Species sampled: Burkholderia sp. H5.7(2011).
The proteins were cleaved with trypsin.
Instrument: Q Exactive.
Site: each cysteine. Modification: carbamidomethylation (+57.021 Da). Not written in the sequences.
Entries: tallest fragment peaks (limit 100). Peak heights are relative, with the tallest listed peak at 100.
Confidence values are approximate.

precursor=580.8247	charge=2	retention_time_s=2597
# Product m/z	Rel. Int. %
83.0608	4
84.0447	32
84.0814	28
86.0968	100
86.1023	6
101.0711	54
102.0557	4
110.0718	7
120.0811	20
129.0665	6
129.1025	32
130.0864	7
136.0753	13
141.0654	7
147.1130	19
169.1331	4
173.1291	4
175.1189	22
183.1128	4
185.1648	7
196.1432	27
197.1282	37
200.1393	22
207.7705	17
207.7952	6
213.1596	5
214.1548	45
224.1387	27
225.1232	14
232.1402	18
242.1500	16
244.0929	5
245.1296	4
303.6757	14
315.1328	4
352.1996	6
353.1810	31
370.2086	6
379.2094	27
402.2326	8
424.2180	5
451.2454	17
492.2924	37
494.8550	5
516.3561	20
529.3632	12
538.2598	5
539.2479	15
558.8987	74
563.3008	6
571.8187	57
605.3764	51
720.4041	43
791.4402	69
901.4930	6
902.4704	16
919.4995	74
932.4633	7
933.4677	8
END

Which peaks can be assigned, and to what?
175.1189 -> y1; 232.1402 -> y2; 379.2094 -> y3; 492.2924 -> y4; 605.3764 -> y5; 720.4041 -> y6; 791.4402 -> y7; 919.4995 -> y8; 242.1500 -> b2; 370.2086 -> b3; 901.4930 -> y8-H2O; 902.4704 -> y8-NH3; 451.2454 -> y8-H2O^2+; 224.1387 -> b2-H2O; 225.1232 -> b2-NH3; 352.1996 -> b3-H2O; 353.1810 -> b3-NH3; 424.2180 -> b4-NH3; 538.2598 -> b5-H2O; 539.2479 -> b5-NH3; 101.0711 -> a1; 214.1548 -> a2; 571.8187 -> parent-H2O^2+; 84.0447 -> imm Q-NH3; 86.0968 -> imm L/I; 120.0811 -> imm F

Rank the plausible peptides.
QLQADLLFGR (99%)

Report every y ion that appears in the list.
y1, y2, y3, y4, y5, y6, y7 and y8.

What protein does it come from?
DUF3574 domain-containing protein (WT26_13450, A0A1B4PSN8, Burkholderia cepacia), residues 40 to 49; the same sequence is also encoded elsewhere (other genes: 10).